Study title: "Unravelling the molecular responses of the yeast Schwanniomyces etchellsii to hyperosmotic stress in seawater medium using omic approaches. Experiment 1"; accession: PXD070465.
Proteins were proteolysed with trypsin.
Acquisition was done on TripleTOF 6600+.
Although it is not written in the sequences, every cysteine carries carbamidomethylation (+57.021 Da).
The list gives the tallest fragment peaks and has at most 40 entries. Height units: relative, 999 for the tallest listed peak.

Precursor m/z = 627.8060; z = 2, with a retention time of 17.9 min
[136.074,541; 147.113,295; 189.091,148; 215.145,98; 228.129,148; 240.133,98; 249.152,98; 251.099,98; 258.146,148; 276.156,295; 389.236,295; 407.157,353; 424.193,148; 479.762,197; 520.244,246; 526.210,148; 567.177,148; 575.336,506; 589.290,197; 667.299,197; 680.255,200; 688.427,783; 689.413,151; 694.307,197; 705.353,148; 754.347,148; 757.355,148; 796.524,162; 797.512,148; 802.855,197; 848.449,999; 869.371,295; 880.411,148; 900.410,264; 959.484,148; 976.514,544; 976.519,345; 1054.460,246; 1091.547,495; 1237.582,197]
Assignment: YDQCLSVLEK 0.99
Formula: C54H87N13O19S
Calculated mass: 1253.5962 Da
Mass error: +1.0 ppm
Neutral mass: 1253.597 Da
Stretches of unproven order: S6-V7
Ion assignments: 848.449 -> y7; 688.427 -> y6; 976.514 -> y8; 136.074 -> imm Y; 575.336 -> y5; 1091.547 -> y9; 407.157 -> b3; 147.113 -> y1; 276.156 -> y2; 389.236 -> y3; 479.762 -> y8-18^2; 959.484 -> y8-17; 258.146 -> y2-18; 567.177 -> b4; 251.099 -> a2